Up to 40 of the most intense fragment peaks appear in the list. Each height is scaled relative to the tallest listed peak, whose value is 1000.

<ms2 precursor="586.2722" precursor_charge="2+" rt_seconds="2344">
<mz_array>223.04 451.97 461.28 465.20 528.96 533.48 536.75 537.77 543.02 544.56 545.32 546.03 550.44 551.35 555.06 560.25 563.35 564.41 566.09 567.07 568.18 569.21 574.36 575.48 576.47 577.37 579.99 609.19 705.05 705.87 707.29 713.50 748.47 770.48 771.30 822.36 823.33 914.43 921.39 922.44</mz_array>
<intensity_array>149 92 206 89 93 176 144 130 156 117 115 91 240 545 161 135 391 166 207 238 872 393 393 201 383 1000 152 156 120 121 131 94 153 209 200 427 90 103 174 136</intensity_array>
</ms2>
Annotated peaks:
- 563.35: y5+
- 707.29: y7+ +GS
- 822.36: y8+ +D
- 921.39: y9+ +V
- 461.28: y9++
- 543.02: y10++ +Y
- 465.20: b4+
- 609.19: b6+ +GS
- 223.04: a2+
- 577.37: precursor-H2O++
- 564.41: y5+ iso1
- 823.33: y8+ iso1
Candidates:
1) SYVDGSPSFGR	99%
Formula: C51H74N14O18 | Precursor error: -0.6 ppm | Intensity explained: 34% | Neutral mass: 1170.530 Da | Order taken from the database: G5-S6, P7-R11

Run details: The enzyme used for digestion was trypsin. The fragments were produced by CID. Fragment m/z values are accurate only to about 0.5.